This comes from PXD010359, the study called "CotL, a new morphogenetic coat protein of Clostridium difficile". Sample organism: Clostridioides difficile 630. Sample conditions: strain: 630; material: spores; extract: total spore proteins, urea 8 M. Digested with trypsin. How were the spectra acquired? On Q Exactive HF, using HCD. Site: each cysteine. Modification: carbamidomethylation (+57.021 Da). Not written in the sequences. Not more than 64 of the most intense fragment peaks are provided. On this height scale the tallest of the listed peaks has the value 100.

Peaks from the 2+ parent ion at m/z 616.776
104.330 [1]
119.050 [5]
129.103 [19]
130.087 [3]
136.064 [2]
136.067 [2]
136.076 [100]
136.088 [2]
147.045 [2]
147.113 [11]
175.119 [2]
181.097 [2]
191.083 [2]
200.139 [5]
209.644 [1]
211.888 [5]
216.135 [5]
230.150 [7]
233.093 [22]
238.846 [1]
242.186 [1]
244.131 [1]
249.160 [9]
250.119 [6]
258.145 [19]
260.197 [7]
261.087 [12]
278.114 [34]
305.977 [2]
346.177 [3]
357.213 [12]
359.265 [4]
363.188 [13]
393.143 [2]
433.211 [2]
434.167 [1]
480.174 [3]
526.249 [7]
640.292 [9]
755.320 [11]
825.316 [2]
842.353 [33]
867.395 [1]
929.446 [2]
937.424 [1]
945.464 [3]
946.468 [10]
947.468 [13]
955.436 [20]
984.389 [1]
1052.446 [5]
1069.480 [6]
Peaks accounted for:
147.113,y(1)
363.188,y(3)
526.249,y(4)
640.292,y(5)
755.320,y(6)
842.353,y(7)
955.436,y(8)
1069.480,y(9)
278.114,b(2)
129.103,y(1)-H2O
130.087,y(1)-NH3
258.145,y(2)-H2O
937.424,y(8)-H2O
1052.446,y(9)-NH3
261.087,b(2)-NH3
250.119,a(2)
393.143,DNY internal
480.174,SDNY internal
136.076,immonium Y
Candidate sequences: {"YNLSDNYSEK": "99%"}
Elemental formula: C53H77N13O21 | Theoretical neutral mass: 1231.5357 Da | Intensity explained: 69% | From protein: Tellurium resistance protein terD2 (terD2, Q186J0) | Protein positions: 155-164 | Organism: Clostridioides difficile